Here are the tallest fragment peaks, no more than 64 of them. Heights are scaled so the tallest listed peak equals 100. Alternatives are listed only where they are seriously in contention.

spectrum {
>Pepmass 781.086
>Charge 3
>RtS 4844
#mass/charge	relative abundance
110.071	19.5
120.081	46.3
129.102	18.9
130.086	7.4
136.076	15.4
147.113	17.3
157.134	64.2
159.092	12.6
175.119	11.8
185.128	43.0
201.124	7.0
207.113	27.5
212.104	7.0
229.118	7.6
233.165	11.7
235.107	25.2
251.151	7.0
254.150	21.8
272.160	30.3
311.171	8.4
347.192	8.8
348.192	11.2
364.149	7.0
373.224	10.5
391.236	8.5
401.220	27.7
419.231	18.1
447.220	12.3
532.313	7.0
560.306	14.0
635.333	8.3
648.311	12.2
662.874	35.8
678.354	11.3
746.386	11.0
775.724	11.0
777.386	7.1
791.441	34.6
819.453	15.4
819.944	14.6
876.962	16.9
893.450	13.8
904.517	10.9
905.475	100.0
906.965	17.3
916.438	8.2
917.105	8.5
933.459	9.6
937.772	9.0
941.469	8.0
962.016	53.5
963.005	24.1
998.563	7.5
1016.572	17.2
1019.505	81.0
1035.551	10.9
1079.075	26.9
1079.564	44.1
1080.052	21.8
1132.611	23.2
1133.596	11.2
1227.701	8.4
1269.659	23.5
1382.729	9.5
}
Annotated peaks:
147.113 y1
347.192 y3
1019.505 y9
1269.659 y11
635.333 y11^2
1382.729 y12
819.453 y15^2
876.962 y16^2
905.475 y17^2
962.016 y18^2
1035.551 y19^2
1079.075 y20^2
185.128 b2
272.160 b3
419.231 b4
532.313 b5
129.102 y1-H2O
130.086 y1-NH3
254.150 b3-H2O
401.220 b4-H2O
157.134 a2
391.236 a4
201.124 LS internal
207.113 SF-CO internal
235.107 SF internal
251.151 IH internal
348.192 LSF internal
110.071 immonium H
120.081 immonium F
Top candidate: ALSFIGN(+0.98)GVVIHLPGLFEEAEK 0.90
Modified residues: deamidation on N7 | Calculated monoisotopic mass: 2340.2365 Da | Explained intensity: 60% | Bond coverage: 11 of 21 | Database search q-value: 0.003

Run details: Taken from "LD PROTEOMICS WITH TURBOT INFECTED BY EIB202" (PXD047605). The sample was sourced from Scophthalmus maximus. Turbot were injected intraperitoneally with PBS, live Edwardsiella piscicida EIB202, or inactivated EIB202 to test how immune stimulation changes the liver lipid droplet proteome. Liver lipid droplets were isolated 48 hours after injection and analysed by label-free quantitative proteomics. Conditions of this sample: material: liver lipid droplets; time: 48 hours post-injection; treatment: PBS injection (control). The peptides come from proteins digested with trypsin. The fragmentation method was HCD, and the measurements were made on Q Exactive HF.